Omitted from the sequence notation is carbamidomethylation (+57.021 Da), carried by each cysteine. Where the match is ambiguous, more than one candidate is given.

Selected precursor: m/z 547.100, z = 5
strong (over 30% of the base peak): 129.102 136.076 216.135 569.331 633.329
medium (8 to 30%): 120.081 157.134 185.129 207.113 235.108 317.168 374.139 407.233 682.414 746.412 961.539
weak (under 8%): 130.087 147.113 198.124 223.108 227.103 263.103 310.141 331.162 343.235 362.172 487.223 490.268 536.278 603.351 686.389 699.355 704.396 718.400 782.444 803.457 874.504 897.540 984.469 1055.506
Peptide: IAYSKDFETLKVDFLSKLPEM(+15.99)LK - 0.99
PTMs: oxidation on M21
Formula: C127H203N27O37S
Monoisotopic mass: 2730.4554 Da
Share of listed intensity explained: 93%
Taxon: Schistosoma japonicum
Measured neutral mass: 2730.464 Da
Stretches of unproven order: I1-A2, Y3-T9, V12-L15, M21-L22
Annotation:
y1: 147.113
y3: 407.233
y4: 536.278
y5: 633.329
y5 2+: 317.168
y6: 746.412
y7: 874.504
y8: 961.539
y12 2+: 718.400
y13 2+: 782.444
b2: 185.129
b9: 1055.506
y1-H2O: 129.102
y1-NH3: 130.087
y3-CH4SO: 343.235
y5-CH4SO: 569.331
y6-CH4SO: 682.414
y8-CH4SO: 897.540
b6-NH3 2+: 331.162
a2: 157.134
internal SK-H2O: 198.124
internal AY-CO: 207.113
internal SK: 216.135
internal PE: 227.103
internal AY: 235.108
internal DF: 263.103
internal VDF: 362.172
internal PEM(+15.99): 374.139
internal LPEM(+15.99): 487.223
internal KVDF: 490.268
imm(F): 120.081
imm(Y): 136.076

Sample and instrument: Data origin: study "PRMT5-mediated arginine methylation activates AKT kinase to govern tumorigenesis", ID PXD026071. Sample origin: Homo sapiens. Recorded for this sample: strain: HEK293T; material: cells; genotype: HA-AKT1 overexpression; time: 48 h post transfection; extract: HA immunoprecipitation, AKT1 gel band. Protease for the digest: trypsin. MS/MS on Orbitrap Fusion Lumos, fragmentation by HCD.